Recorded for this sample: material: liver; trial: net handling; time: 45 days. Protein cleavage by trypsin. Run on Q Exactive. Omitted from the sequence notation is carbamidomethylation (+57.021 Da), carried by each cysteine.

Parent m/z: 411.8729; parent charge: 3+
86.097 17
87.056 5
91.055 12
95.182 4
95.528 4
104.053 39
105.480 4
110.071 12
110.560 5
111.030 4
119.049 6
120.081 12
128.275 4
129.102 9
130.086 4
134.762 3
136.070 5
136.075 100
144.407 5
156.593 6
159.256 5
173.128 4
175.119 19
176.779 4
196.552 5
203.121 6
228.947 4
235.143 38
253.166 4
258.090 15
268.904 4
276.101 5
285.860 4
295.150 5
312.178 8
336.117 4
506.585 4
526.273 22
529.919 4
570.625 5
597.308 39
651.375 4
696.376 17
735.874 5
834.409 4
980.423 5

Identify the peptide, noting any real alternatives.
YVGSMVADVHR
Confidence in the match: 99%

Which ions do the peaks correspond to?
104.053 immonium M, 110.071 immonium H, 136.075 immonium Y, 156.593 y2²⁺, 175.119 y1, 235.143 a2, 258.090 internal-GSM-H2O, 276.101 internal-GSM, 295.150 y2-NH3, 312.178 y2, 526.273 y4, 597.308 y5, 696.376 y6

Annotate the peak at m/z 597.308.
You are looking at y5 at m/z 597.308, which corresponds to the last 5 residues (ADVHR), charge 1+.

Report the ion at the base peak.
m/z 136.075 is assigned as immonium Y, that is, the immonium ion of tyrosine.